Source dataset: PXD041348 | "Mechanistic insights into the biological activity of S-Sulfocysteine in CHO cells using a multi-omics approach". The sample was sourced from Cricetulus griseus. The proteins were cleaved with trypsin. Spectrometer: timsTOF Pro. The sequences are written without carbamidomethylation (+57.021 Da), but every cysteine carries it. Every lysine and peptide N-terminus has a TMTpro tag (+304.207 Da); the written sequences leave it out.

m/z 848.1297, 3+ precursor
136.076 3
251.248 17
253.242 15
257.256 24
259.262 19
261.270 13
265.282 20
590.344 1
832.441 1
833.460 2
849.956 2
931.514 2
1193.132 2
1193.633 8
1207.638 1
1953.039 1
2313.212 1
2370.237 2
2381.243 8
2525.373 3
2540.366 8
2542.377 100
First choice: AVDNQVYVATASPARDEK
How sure: 60%
Ion assignments:
  1953.04 y15
  590.34 b3
  832.44 b5
  931.51 b6
  1193.63 b8
  2542.38 precursor
  136.08 imm. Y